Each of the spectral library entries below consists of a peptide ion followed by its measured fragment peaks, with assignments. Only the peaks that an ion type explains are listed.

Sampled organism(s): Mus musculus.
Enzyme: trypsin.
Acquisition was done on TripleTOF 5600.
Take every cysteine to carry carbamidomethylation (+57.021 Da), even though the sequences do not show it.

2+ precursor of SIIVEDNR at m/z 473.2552
(173.1300,740) a2
(201.1205,240) b2
(272.1355,277) y2-NH3
(289.1622,999) y2
(314.2066,187) b3
(404.1938,257) y3
(533.2321,445) y4
(632.3003,722) y5
(745.3858,756) y6
How sure: very high, 99%

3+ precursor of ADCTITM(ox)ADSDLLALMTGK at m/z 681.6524
(249.0905,101) internal-TM(ox)
(298.2137,126) internal-LLA
(305.1818,628) y3
(334.1105,100) internal-M(ox)AD
(389.1320,95) internal-ADSD
(418.2111,100) y4-H2O
(436.2240,628) y4
(448.1553,168) b4
(543.2155,151) b5-H2O
(549.3052,371) y5
(561.2329,226) b5
(620.3383,999) y6
(644.2666,100) b6-H2O
(662.2796,93) b6
(733.4339,842) y7
(809.3259,100) b7
(846.5150,227) y8
(961.5494,167) y9
(995.3987,148) b9
(1048.5654,109) y10
(1197.4178,285) b11
(1234.6466,130) y12
(1292.5365,135) b12-H2O
(1310.5354,168) b12
How sure: very high, 99%